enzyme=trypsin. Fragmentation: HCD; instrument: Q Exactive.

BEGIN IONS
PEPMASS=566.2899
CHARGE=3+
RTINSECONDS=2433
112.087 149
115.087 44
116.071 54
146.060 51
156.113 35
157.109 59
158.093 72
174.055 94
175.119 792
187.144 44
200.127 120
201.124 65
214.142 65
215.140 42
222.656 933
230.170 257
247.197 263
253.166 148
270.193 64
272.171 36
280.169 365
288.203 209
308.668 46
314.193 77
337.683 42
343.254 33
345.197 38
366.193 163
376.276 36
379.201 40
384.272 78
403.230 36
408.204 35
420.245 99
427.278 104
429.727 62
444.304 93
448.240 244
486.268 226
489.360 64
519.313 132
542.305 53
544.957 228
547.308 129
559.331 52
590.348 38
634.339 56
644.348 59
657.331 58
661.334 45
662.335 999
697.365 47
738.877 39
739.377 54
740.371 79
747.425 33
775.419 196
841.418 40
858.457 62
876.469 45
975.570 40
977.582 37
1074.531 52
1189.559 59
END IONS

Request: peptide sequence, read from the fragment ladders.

The precursor at m/z 566.2899 with charge 3+ has a neutral mass of 1695.848 Da.

Start at 19.018 (water plus a proton) and follow the y series from the C-terminus:
y1 175.119: +156.101 = R
y3 444.304: +269.185 = possibly L/I + R
y4 559.331: +115.027 = D
From the final y ion to the full peptide (MH+): 1137.52 = residues left unassigned

b-ion ladder, read starting at the N-terminus, from a single proton (1.007):
b 448.240: +447.233 = possibly A + M(+15.99), or M + S, after taking off the terminal +229.16
b 547.308: +99.068 = V
b 662.335: +115.027 = D
b 775.419: +113.084 = L/I
b 876.469: +101.050 = T

From b 876.469, y 559.331 and the neutral mass: 262.06 = possibly D + M(+15.99), or M + M

Partial sequence: [447.233 Da]VDLT[262.06 Da]D[269.185 Da]R. Leu and Ile weigh the same, so both are written L.

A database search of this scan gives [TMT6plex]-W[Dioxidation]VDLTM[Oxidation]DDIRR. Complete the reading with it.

The gap of 447.233 is [TMT6plex]-W[Dioxidation], calculated 447.232.
The gap of 262.06 is M[Oxidation]D, calculated 262.062.
The gap of 269.185 is IR, calculated 269.185.
Peptide mass: 1695.845 Da (calculated).

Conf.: 0.90
Identified fragments: 175.119 = y1, 444.304 = y3, 222.656 = y3^2, 559.331 = y4, 280.169 = y4^2, 337.683 = y5^2, 448.240 = b1, 547.308 = b2, 662.335 = b3, 775.419 = b4, 876.469 = b5, 157.109 = y1-H2O, 158.093 = y1-NH3, 314.193 = y2-NH3, 427.278 = y3-NH3, 214.142 = y3-NH3^2, 542.305 = y4-NH3, 657.331 = y5-NH3, 858.457 = b5-H2O, 1074.531 = b7-CH4SO, 1189.559 = b8-CH4SO, 420.245 = a1, 519.313 = a2, 634.339 = a3, 747.425 = a4, 544.957 = precursor-CH4SO^3, 187.144 = internal-LT-CO, 215.140 = internal-LT, 270.193 = internal-IR, 112.087 = immonium R-NH3, 230.170 = whole tag